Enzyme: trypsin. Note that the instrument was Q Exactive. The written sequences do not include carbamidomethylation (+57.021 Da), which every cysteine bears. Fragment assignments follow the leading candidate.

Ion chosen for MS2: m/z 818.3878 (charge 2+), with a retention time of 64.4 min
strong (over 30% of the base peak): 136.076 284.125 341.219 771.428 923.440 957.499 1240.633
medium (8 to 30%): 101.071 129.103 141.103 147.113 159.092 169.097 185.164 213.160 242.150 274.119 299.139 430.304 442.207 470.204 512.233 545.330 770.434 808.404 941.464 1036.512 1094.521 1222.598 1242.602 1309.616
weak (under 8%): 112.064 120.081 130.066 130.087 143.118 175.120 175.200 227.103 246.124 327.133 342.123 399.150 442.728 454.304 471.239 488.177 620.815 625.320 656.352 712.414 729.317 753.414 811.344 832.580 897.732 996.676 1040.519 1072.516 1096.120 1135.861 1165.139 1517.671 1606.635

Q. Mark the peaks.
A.
175.120  y1 +R
808.404  y6
923.440  y7 +D
1036.512  y8 +I
1222.598  y9 +W
1309.616  y10 +S
327.133  b2 +YY
299.139  a2
120.081  imm. F
136.076  imm. Y
159.092  imm. W

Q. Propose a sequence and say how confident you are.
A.
- YYSWIDCNLVFR, 99%

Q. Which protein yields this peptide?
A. Uncharacterized protein (TPE_0233, S5ZMR9, Treponema pedis), residues 23 to 34; it is shared, with other genes numbering 1.

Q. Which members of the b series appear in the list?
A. b2.